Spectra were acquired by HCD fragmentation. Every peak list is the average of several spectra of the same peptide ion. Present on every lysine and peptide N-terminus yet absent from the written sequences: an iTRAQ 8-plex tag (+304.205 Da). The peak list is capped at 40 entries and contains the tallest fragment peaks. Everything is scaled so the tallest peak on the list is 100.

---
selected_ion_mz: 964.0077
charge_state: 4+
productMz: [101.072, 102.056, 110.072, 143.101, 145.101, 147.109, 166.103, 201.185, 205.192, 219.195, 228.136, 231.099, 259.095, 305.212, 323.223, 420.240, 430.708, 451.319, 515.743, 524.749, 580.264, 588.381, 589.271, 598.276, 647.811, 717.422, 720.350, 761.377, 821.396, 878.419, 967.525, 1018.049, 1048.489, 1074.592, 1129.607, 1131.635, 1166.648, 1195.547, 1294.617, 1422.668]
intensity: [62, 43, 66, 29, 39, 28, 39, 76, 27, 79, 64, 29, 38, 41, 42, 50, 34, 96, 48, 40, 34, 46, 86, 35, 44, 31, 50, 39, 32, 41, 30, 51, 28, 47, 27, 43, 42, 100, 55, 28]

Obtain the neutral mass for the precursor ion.
A neutral mass of 3852.002 Da follows from (m/z − 1.00728) × 4.

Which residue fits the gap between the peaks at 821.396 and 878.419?
The gap comes to 57.023. The residue that fits is glycine (G), residue mass 57.021.

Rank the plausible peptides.
DANDTGSTEVQVALLTAQINHLQGHFAEHK - confident, 99%

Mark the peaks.
y1 451.319, y2 588.381, y3 717.422, y7 1129.607, y14(2+) 967.525, y15(2+) 1018.049, y16(2+) 1074.592, y18(2+) 1166.648, b1 420.240, b4 720.350, b5 821.396, b6 878.419, b9 1195.547, b10 1294.617, b11 1422.668, b8-H2O 1048.489, VQ internal 228.136, TE internal 231.099, imm. Q 101.072, imm. E 102.056, imm. H 110.072, intact tag 305.212

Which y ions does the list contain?
y1, y2, y3, y7, y14, y15, y16 and y18.